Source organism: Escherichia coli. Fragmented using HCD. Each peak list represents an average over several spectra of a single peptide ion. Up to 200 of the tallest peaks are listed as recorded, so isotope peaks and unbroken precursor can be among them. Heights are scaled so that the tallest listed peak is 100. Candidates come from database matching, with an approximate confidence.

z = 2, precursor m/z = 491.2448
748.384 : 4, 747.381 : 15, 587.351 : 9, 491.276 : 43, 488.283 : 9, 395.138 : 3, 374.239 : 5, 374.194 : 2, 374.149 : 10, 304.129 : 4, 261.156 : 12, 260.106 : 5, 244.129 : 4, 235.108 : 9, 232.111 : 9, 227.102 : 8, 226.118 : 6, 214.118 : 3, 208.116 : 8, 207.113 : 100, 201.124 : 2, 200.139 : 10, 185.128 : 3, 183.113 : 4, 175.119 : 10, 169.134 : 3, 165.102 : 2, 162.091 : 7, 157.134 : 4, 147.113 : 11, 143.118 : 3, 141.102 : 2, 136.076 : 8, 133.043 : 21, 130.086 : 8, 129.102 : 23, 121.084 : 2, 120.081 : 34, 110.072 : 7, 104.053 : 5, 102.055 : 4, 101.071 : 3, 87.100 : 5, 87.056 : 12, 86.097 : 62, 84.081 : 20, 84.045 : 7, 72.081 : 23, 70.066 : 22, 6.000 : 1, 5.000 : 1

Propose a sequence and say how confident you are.
SFC[Carbamidomethyl]VNLNK
Confidence in the match: 99%

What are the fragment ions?
72.081 -> immonium V; 84.081 -> immonium K-NH3; 86.097 -> immonium L/I; 87.056 -> immonium N; 87.100 -> immonium L/I isotope; 120.081 -> immonium F; 121.084 -> immonium F isotope; 129.102 -> y1-H2O; 130.086 -> y1-NH3; 133.043 -> immonium C(cam); 147.113 -> y1; 207.113 -> a2; 208.116 -> a2 isotope; 214.118 -> int. VN; 232.111 -> int. C[Carbamidomethyl]V-CO; 235.108 -> b2; 244.129 -> y2-NH3; 260.106 -> int. C[Carbamidomethyl]V; 261.156 -> y2; 374.149 -> int. C[Carbamidomethyl]VN; 374.194 -> y6²⁺; 374.239 -> y3; 395.138 -> b3; 488.283 -> y4; 587.351 -> y5; 747.381 -> y6; 748.384 -> y6 isotope

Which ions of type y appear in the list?
y1, y2, y3, y4, y5 and y6.

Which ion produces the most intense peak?
Ion: a2. m/z: 207.113. Corresponds to the first 2 residues (SF), charge 1+, minus CO.

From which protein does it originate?
Transcriptional regulatory protein YpdB (ypdB, P0AE39), residues 198 to 205.